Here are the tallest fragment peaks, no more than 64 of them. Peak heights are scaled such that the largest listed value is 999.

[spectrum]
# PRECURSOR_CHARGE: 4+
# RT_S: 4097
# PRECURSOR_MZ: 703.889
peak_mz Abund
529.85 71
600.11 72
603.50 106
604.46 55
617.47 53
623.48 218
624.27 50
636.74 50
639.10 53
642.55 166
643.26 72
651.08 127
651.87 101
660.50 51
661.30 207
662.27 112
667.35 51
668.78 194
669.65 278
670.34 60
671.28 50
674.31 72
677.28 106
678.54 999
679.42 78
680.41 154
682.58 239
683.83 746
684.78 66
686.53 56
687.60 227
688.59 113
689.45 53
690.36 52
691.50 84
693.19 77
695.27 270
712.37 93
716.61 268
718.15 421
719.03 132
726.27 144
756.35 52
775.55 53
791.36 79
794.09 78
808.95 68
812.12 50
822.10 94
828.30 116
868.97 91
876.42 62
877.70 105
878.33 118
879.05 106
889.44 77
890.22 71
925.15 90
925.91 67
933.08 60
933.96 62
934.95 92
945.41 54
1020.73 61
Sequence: (+57.02)-ELHIQGNRLTVLPPELGNLDLTGQK
Conf.: about even, 55%
Also possible: ELH(+57.02)IQGNRLTVLPPELGNLDLTGQK - less likely, 10%
Observed mass: 2811.527 Da
Explained peaks, taking the likeliest candidate: 678.54 = b5, 718.15 = b19+++, 716.61 = b12++, 661.30 = y6, 878.33 = b15++, 662.27 = y6 13C, 691.50 = y13++, 679.42 = b5 13C, 945.41 = y9

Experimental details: Digest: trypsin. Note that fragmentation was by CID. Low-resolution MS/MS; allow 0.5 m/z on fragment masses.